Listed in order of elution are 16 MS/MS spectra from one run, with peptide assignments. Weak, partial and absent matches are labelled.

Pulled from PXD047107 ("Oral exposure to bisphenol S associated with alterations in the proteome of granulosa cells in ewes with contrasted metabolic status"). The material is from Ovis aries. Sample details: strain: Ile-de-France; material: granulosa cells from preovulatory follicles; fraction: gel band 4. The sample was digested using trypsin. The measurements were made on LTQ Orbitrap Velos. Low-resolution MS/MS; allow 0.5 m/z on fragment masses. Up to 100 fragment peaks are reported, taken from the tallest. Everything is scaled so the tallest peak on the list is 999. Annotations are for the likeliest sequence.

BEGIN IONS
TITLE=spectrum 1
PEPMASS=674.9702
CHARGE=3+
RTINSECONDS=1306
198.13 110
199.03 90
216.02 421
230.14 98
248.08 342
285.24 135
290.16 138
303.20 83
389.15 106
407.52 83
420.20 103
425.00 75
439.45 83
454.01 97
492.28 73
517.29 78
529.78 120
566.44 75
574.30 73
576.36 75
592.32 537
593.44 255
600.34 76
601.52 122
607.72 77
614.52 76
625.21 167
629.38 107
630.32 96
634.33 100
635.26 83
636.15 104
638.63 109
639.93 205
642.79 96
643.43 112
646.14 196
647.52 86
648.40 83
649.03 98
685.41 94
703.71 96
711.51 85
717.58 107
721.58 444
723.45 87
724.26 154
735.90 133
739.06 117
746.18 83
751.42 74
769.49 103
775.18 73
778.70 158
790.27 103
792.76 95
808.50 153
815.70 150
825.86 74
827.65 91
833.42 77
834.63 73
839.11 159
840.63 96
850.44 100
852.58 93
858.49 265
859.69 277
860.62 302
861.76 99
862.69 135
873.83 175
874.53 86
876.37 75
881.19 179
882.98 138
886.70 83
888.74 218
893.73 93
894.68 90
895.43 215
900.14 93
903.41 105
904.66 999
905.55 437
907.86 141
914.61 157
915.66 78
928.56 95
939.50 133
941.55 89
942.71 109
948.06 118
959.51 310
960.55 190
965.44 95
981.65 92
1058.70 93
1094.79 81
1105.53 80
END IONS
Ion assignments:
- 198.13: b2-H2O
- 216.02: b2
- 248.08: y2
- 303.20: b3
- 517.29: y5-H2O
- 529.78: y10(2+)
- 592.32: y6
- 593.44: y6 isotope
- 685.41: y12(2+)
- 721.58: y7
- 735.90: y13(2+) or b13-H2O(2+)
- 839.11: b15(2+)
- 858.49: y8
- 860.62: y15(2+)
- 904.66: y16(2+)
- 959.51: y9
- 960.55: y9 isotope
- 965.44: b8
- 1058.70: y10
Candidate: SKSSYTC(cam)EVTHEGSTVTK plus a sodium ion in place of a proton (+21.982 Da), site not determined
Confidence: 0.90

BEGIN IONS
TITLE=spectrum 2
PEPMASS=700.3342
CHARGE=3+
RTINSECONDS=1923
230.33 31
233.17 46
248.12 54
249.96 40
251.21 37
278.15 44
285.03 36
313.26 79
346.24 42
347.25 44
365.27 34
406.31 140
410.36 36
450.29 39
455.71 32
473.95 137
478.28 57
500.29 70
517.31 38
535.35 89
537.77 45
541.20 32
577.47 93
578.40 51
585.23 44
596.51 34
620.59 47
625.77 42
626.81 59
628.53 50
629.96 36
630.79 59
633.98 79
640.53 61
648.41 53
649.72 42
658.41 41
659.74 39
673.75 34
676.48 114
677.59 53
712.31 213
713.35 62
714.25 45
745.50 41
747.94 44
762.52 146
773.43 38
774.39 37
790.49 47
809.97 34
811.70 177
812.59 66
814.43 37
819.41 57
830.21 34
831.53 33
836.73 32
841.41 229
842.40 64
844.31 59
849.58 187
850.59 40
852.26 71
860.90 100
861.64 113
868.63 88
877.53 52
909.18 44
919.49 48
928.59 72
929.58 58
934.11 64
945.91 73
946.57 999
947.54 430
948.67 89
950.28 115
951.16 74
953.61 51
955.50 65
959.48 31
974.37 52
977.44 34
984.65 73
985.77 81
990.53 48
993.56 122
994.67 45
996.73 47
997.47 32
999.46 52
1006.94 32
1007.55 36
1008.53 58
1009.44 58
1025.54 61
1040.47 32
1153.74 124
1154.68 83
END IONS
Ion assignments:
- 346.24: b3-H2O
- 406.31: y4
- 473.95: y9(2+)
- 478.28: b4
- 517.31: y5-H2O
- 535.35: y5
- 577.47: b10(2+)
- 648.41: y6
- 712.31: b6
- 713.35: b6 isotope
- 762.52: y7
- 811.70: y15(2+)
- 831.53: y8-H2O
- 841.41: b7
- 842.40: b7 isotope
- 849.58: y8
- 850.59: y8 isotope
- 868.63: y16(2+)
- 946.57: y9
- 947.54: y9 isotope
- 950.28: y17(2+)
- 993.56: y18(2+)
- 1025.54: b9
Candidate: ISYNPDEPSKPSNIESATK and a sodium ion in place of a proton (+21.982 Da), position not fixed by the fragments
Confidence: 0.90

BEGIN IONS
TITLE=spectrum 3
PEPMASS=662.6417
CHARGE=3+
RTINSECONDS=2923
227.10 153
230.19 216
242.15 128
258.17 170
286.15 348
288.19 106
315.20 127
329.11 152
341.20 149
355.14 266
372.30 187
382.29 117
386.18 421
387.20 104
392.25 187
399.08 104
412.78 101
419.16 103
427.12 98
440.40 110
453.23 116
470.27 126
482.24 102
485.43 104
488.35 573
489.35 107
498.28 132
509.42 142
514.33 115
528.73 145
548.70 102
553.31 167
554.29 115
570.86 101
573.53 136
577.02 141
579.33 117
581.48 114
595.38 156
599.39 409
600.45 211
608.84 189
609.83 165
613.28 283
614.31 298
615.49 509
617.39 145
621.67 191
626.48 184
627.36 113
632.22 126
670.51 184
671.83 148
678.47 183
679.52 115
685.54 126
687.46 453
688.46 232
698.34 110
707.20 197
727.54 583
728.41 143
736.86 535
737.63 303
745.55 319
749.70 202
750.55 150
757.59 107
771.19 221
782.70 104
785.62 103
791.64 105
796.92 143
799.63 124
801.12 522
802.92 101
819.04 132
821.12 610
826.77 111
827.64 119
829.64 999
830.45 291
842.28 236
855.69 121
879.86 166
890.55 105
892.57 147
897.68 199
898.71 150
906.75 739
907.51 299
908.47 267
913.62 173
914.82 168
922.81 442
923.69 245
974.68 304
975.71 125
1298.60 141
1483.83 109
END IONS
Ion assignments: none
Candidate: not identified

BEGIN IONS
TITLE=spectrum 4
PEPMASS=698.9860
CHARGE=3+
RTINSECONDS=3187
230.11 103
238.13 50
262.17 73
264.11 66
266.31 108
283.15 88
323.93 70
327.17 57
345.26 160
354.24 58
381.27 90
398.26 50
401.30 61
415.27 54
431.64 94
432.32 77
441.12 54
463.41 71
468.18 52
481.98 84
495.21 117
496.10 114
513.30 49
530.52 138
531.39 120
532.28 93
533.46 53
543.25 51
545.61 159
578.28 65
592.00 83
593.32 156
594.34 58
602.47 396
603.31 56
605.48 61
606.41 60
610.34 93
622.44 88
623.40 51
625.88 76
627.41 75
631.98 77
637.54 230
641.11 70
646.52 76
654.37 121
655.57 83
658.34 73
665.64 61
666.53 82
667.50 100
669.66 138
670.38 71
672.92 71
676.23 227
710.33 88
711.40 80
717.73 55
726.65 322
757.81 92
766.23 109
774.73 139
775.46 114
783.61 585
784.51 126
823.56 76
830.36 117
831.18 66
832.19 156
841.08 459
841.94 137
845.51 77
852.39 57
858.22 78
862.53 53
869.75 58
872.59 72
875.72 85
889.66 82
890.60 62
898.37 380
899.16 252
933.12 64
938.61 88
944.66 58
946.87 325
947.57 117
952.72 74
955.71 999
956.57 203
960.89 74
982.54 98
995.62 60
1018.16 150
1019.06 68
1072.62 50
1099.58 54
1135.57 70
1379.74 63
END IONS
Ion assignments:
- 262.17: y2
- 266.31: y4(2+)
- 283.15: b3-NH3
- 415.27: b4
- 431.64: y7(2+)
- 545.61: y9(2+)
- 602.47: y10(2+)
- 637.54: y16(3+)
- 646.52: y5
- 676.23: y11(2+)
- 726.65: y12(2+)
- 775.46: y6
- 783.61: y13(2+)
- 830.36: b15-H2O(2+)
- 841.08: y14(2+)
- 845.51: y7-NH3
- 862.53: y7
- 898.37: y15(2+)
- 955.71: y16(2+)
- 960.89: b17(2+)
Candidate: ANNN(deam)DNTFNQVSEDLRSR
Confidence: 0.70
Alternatives: ANN(deam)NDNTFNQVSEDLRSR (0.10); ANNNDNTFN(deam)QVSEDLRSR (0.05); ANNNDN(deam)TFNQVSEDLRSR (0.05)
Same sequence; the site is what is uncertain.

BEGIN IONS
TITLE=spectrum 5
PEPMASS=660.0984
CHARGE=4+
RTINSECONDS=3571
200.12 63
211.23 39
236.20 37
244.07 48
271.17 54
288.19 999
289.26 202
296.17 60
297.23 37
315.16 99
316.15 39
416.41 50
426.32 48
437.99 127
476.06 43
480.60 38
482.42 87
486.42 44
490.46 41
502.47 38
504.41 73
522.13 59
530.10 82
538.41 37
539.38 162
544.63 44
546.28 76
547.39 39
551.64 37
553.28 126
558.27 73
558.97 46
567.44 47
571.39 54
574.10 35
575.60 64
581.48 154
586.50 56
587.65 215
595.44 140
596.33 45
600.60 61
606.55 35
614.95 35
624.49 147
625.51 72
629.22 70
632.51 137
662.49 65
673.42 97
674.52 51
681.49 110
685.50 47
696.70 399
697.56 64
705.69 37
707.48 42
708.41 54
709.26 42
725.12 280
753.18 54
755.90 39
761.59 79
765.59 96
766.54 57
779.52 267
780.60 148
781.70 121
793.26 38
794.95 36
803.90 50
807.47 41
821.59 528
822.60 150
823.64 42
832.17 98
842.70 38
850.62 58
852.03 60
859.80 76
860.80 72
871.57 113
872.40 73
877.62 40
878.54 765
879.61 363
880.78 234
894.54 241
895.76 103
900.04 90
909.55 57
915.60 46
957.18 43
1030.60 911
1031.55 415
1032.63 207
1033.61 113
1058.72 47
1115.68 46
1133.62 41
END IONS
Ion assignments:
- 288.19: y2
- 416.41: y3
- 437.99: y7(2+)
- 587.65: y16(3+)
- 595.44: y10(2+)
- 624.49: y5
- 625.51: y5 isotope
- 696.70: y12(2+)
- 725.12: b14(2+)
- 761.59: y6
- 832.17: y15(2+)
- 871.57: y16-H2O(2+)
- 878.54: b8
- 879.61: b8 isotope
- 1058.72: y9-H2O
- 1115.68: b11-H2O
- 1133.62: b11
Candidate: (cam)-AVGHLDDLPGTLSDLSDLHAHKLR
Confidence: 0.25
Alternatives: AVGH(cam)LDDLPGTLSDLSDLHAHKLR (0.15); AVGHLDD(cam)LPGTLSDLSDLHAHKLR (0.10); AVGHLD(cam)DLPGTLSDLSDLHAHKLR (0.05); something unlisted (0.45)
Same sequence; the site is what is uncertain.

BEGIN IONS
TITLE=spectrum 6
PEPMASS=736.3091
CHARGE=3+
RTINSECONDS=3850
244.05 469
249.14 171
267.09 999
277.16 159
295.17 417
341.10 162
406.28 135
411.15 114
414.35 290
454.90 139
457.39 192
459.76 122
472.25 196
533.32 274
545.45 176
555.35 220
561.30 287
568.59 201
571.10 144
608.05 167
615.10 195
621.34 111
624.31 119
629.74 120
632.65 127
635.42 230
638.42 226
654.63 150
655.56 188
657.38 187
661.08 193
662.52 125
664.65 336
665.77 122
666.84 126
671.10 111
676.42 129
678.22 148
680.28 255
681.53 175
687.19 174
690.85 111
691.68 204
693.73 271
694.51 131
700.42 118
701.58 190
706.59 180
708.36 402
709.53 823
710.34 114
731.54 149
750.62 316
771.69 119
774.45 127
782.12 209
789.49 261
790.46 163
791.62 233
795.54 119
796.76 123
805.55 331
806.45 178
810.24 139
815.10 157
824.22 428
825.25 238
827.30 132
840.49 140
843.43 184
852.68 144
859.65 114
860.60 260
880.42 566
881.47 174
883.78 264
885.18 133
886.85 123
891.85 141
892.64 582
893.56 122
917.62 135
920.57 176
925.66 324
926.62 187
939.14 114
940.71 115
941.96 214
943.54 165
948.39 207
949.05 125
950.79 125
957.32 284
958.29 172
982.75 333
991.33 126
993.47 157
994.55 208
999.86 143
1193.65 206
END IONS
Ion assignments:
- 244.05: y2
- 267.09: a2
- 277.16: b2-H2O
- 295.17: b2
- 472.25: y4
- 533.32: a4
- 561.30: b4
- 608.05: y11(2+)
- 664.65: y12(2+)
- 700.42: y6-H2O
- 708.36: b5
- 709.53: b12(2+)
- 750.62: y14(2+)
- 789.49: y7
- 790.46: y7 isotope
- 824.22: y15(2+)
- 880.42: b7
- 881.47: b7 isotope
- 892.64: y16(2+)
- 925.66: b16(2+)
- 982.75: b17(2+)
- 993.47: b8
Candidate: FFEHFGDLSNADAVM(ox)NNPK with a calcium ion in place of two protons (+37.947 Da) (unlocalised)
Confidence: 0.90

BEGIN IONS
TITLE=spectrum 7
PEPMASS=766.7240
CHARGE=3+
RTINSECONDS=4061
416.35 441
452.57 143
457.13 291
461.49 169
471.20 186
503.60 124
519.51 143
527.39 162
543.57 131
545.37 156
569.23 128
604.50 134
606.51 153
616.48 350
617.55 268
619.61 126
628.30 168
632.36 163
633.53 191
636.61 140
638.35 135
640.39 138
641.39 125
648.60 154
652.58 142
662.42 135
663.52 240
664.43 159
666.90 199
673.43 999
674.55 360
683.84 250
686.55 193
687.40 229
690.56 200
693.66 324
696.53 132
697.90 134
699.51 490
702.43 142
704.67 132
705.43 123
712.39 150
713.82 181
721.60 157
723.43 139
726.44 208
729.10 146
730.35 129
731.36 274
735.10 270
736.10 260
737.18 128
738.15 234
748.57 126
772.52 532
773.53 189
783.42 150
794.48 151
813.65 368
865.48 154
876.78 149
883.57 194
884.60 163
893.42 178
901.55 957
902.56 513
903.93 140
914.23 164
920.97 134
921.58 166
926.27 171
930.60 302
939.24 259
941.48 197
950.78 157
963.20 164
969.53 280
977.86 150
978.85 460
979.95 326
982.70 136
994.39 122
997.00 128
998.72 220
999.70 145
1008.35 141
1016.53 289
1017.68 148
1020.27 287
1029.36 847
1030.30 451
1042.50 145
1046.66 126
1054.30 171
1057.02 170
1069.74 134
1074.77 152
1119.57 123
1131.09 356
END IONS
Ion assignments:
- 416.35: y4
- 527.39: y5-H2O
- 545.37: y5
- 616.48: y6
- 673.43: y7
- 674.55: y7 isotope
- 699.51: b13(2+)
- 772.52: y8
- 773.53: y8 isotope
- 783.42: y15(2+)
- 813.65: b15(2+)
- 883.57: y9-H2O
- 901.55: y9
- 902.56: y9 isotope
- 978.85: y18(2+)
- 1029.36: y19(2+)
Candidate: AAVTGFWGKVKVDEVGAEALGR, carrying a calcium ion in place of two protons (+37.947 Da) at an undetermined site
Confidence: 0.90

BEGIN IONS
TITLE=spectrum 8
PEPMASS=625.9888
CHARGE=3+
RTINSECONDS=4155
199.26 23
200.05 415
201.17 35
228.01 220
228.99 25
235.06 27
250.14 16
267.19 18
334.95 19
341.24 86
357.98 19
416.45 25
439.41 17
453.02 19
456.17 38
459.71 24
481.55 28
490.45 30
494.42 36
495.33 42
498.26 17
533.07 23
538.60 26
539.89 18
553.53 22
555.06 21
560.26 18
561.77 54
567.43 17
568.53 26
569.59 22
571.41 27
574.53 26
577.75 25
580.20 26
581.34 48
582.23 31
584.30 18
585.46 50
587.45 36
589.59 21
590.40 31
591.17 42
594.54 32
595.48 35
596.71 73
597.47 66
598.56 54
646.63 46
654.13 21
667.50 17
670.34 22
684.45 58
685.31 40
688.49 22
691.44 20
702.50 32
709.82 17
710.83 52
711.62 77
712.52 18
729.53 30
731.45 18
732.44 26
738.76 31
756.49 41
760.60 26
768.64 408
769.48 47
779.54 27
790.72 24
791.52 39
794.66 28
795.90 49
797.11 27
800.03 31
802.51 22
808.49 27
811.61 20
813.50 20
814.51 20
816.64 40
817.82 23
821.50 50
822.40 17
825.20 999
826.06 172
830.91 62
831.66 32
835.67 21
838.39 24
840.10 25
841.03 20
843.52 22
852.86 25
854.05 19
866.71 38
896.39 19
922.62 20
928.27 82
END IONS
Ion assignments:
- 200.05: a2
- 228.01: b2
- 341.24: b3
- 585.46: b5
- 587.45: y5
- 684.45: b6
- 688.49: y6
- 768.64: y13(2+)
- 825.20: y14(2+)
- 835.67: y7
Candidate: (cam)-GLIDEVNQDFTGRINK
Confidence: 0.65
Alternatives: something unlisted (0.35)

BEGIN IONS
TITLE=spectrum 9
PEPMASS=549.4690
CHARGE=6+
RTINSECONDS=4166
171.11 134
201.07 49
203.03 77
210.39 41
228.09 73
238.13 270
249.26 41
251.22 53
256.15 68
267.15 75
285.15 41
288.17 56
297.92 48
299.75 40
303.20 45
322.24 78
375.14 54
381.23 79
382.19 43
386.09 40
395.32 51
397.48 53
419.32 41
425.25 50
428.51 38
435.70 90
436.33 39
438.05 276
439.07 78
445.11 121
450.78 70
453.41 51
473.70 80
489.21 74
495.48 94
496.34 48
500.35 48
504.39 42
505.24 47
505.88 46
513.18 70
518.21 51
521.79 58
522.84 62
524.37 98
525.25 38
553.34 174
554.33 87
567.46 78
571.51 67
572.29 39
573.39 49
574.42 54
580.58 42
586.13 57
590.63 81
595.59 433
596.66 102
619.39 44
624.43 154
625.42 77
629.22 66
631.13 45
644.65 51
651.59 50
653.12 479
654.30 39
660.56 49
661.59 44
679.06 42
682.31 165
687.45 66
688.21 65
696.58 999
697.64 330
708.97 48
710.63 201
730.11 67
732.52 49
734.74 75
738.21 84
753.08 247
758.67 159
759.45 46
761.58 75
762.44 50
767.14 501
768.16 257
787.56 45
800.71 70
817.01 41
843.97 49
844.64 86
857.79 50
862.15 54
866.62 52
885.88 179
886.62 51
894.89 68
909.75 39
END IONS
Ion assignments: none
Candidate: unassigned

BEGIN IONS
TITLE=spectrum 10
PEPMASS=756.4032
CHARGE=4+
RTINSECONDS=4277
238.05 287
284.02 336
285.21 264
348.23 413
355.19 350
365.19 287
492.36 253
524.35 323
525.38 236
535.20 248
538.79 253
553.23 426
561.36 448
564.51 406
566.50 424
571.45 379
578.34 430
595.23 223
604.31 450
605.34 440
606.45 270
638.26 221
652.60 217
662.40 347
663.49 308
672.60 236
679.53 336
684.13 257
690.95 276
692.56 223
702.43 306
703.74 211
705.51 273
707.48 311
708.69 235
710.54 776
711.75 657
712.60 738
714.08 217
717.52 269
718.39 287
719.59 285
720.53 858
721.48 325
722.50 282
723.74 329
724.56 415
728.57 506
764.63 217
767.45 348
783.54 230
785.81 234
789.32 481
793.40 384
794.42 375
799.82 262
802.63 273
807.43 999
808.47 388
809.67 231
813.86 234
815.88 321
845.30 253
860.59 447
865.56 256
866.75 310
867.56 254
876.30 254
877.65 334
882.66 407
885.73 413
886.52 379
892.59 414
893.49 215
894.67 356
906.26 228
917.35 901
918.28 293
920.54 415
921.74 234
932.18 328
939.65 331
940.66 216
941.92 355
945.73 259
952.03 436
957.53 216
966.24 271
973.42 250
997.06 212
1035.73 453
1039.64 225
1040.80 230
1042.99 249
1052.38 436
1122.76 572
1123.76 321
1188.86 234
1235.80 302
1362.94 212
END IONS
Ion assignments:
- 355.19: y3
- 492.36: y4
- 710.54: b14(2+)
- 712.60: b7
- 720.53: y6
- 721.48: y6 isotope
- 783.54: b8
- 802.63: y15(2+)
- 807.43: y7
- 808.47: y7 isotope
- 815.88: b16(2+)
- 865.56: b9-NH3
- 882.66: b9
- 894.67: b18(2+)
- 920.54: y8
- 921.74: y8 isotope
- 939.65: b10
- 940.66: b10 isotope
- 1035.73: y9
- 1052.38: b21(2+)
- 1122.76: y10
- 1123.76: y10 isotope
- 1235.80: y11
- 1362.94: y26(2+)
Candidate: (cam)-VAAALTKAVGHLDDLPGTLSDLSDLHAHK
Confidence: 0.50
Alternatives: VAAALTK(cam)AVGHLDDLPGTLSDLSDLHAHK (0.15); something unlisted (0.35)
Same sequence; the site is what is uncertain.

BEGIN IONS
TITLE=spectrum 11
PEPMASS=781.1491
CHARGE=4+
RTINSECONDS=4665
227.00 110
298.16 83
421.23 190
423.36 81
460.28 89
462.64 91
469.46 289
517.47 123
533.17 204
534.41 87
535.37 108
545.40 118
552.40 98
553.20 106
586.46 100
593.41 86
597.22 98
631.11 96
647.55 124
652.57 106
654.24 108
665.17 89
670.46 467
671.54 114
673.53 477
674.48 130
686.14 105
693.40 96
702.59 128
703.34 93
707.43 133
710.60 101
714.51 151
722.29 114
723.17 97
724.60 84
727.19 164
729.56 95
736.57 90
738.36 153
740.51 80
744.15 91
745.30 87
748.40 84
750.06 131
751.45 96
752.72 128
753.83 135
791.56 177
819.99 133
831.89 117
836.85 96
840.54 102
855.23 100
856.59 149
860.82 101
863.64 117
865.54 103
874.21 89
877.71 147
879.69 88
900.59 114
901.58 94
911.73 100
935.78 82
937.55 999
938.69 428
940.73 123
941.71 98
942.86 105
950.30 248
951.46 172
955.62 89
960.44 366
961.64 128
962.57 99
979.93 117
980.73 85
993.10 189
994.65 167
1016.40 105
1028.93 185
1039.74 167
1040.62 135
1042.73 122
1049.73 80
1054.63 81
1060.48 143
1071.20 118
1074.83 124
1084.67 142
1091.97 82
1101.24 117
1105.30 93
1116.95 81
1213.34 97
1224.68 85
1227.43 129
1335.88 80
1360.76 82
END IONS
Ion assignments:
- 533.17: y5
- 552.40: b5
- 670.46: y6
- 671.54: y6 isotope
- 831.89: y15(2+)
- 840.54: y8
- 877.71: b8
- 900.59: y16(2+)
- 937.55: y9
- 938.69: y9 isotope
- 1042.73: b18(2+)
Candidate: LLSHTLLVTLAC(cam)HLPNDFTPAVHASLDK, carrying a calcium ion in place of two protons (+37.947 Da) at an undetermined site
Confidence: 0.90

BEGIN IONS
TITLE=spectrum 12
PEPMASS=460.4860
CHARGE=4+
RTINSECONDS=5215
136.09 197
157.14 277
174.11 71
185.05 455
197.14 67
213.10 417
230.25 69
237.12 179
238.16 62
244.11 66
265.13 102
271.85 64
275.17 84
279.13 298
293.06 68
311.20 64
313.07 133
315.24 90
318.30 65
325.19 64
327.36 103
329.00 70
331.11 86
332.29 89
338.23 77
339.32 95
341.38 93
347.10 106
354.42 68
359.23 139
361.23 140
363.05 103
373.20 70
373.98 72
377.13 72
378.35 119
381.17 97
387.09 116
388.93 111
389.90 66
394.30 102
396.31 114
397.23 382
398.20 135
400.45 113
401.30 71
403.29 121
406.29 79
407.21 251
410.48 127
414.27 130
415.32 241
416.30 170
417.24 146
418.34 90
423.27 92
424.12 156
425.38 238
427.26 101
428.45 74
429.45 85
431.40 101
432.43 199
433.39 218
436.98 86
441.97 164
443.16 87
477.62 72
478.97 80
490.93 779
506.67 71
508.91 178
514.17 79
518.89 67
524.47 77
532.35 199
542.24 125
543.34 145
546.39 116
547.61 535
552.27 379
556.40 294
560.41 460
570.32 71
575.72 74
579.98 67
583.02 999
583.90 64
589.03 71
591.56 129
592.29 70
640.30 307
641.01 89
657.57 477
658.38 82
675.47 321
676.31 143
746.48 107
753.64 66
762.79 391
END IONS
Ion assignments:
- 136.09: immonium Y
- 157.14: a2
- 185.05: b2
- 397.23: b4
- 398.20: b4 isotope
- 414.27: y8(2+)
- 415.32: y4
- 490.93: y9(2+)
- 543.34: y5
- 547.61: y10(2+)
- 556.40: b10(2+)
- 560.41: b5
- 583.02: y11(2+)
- 640.30: y12(2+)
- 657.57: y6
- 658.38: y6 isotope
- 675.47: b6
- 676.31: b6 isotope
- 746.48: b7
Candidate: LAPDYDALDVANKIGII + a calcium ion in place of two protons (+37.947 Da) (site open)
Confidence: 0.90

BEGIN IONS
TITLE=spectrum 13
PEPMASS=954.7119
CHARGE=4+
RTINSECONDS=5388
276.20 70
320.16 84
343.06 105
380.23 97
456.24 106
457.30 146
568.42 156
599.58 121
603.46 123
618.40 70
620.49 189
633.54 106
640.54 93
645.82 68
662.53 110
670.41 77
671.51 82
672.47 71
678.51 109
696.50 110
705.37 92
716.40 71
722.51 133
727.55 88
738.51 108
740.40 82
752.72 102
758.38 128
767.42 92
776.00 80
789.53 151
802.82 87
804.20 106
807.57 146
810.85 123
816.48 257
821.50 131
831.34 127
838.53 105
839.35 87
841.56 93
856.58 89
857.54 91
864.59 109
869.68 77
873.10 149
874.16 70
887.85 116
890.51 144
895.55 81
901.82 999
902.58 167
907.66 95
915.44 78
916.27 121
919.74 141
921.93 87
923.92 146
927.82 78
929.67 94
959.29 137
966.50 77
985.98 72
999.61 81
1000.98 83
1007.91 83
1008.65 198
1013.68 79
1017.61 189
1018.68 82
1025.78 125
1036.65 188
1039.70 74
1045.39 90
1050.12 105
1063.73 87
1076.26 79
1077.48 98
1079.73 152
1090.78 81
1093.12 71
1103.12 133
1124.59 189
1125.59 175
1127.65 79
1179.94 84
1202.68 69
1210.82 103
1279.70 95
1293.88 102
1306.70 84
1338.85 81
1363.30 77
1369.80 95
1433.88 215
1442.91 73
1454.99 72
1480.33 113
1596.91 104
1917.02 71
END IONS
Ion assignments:
- 276.20: b2
- 568.42: y4
- 603.46: b6-NH3
- 620.49: b6
- 678.51: y11(2+)
- 752.72: y6
- 767.42: b7
- 821.50: b8-NH3
- 838.53: b8
- 873.10: y14(2+)
- 895.55: y7-NH3
- 901.82: y15(2+) or b16(2+)
- 1017.61: y26(3+)
- 1025.78: y8
- 1036.65: b19(2+)
- 1079.73: b10
- 1093.12: b20(2+)
- 1124.59: y19(2+)
- 1279.70: b12
- 1338.85: y11-NH3
Candidate: FQSSAVM(ox)ALQEAC(cam)EAYLVGLFEDTNLC(cam)AIHAK(cam)R
Confidence: 0.45
Alternatives: FQSSAVM(ox)ALQEAC(cam)EAYLVGLFEDTNLC(cam)AIH(cam)AKR (0.25); something unlisted (0.30)
Same sequence; the site is what is uncertain.

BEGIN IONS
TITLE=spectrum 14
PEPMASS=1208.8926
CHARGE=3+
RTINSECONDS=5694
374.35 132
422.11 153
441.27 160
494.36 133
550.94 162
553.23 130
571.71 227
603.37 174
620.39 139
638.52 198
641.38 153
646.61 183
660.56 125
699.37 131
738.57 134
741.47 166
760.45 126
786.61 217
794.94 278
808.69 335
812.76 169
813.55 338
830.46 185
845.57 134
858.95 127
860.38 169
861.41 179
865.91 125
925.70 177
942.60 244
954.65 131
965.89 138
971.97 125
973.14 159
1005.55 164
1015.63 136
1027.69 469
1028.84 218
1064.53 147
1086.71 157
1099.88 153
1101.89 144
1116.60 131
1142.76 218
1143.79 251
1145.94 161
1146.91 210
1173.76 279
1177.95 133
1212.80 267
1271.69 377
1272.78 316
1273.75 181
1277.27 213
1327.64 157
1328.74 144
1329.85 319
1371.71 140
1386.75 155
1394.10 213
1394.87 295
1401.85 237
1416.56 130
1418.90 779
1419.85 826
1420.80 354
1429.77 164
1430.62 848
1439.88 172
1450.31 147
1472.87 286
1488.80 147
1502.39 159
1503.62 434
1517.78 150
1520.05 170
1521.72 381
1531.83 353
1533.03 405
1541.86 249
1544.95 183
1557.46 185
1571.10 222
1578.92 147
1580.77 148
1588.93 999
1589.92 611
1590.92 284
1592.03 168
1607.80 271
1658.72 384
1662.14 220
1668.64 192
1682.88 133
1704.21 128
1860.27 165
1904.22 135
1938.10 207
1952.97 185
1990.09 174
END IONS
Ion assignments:
- 603.37: b6-NH3
- 620.39: b6
- 699.37: y6
- 1027.69: y9
- 1028.84: y9 isotope
- 1142.76: y10
- 1173.76: y20(2+)
- 1177.95: b21(2+)
- 1271.69: y11
- 1272.78: y11 isotope
- 1418.90: y12
- 1419.85: y12 isotope
- 1429.77: y25(2+)
- 1439.88: b13
- 1503.62: y26(2+)
- 1531.83: y13
- 1533.03: y13 isotope
- 1588.93: y14
- 1589.92: y14 isotope
- 1938.10: b17
Candidate: FQSSAVM(ox)ALQEAC(cam)EAYLVGLFEDTNLC(cam)AIHAK, carrying a sodium ion in place of a proton (+21.982 Da) at an undetermined site
Confidence: 0.90

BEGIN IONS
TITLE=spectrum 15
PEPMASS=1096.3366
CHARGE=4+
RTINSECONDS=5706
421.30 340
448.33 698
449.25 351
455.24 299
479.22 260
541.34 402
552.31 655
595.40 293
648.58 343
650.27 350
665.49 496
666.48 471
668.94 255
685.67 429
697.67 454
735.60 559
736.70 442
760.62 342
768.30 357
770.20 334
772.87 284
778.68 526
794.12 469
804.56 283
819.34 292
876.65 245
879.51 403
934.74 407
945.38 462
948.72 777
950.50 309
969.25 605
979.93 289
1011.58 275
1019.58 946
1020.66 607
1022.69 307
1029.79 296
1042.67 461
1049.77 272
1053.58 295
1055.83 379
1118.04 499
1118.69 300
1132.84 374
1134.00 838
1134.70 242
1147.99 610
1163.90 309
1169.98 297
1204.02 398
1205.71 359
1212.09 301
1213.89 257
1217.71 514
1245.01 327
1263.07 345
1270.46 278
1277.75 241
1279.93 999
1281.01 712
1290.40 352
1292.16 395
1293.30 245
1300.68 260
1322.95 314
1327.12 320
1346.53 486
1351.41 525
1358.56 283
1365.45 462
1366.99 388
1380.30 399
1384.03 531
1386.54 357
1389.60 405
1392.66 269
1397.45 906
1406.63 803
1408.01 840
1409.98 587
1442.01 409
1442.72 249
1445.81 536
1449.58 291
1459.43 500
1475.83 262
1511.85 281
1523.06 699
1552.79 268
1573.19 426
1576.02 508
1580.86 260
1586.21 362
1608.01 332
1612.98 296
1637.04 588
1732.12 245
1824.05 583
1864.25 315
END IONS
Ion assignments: none
Candidate: no peptide assigned

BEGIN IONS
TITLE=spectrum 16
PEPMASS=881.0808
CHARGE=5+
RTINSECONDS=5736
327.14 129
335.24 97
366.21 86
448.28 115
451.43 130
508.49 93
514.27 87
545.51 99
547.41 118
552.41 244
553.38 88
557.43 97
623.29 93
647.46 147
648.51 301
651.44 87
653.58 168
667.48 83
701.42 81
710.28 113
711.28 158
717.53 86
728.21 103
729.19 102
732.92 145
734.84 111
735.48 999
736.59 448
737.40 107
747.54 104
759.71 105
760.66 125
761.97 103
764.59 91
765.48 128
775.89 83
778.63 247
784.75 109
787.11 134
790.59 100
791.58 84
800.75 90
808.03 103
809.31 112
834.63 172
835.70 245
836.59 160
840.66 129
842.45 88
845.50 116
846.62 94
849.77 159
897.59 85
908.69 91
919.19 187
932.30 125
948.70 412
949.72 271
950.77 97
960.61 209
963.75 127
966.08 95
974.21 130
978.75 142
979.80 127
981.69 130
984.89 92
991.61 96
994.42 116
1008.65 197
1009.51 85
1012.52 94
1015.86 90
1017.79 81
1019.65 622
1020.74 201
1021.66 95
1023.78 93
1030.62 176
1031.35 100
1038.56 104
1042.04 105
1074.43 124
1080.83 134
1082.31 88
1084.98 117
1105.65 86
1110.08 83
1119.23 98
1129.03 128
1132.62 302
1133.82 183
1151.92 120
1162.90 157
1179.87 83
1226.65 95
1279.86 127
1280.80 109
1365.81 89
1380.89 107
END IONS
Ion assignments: none
Candidate: unassigned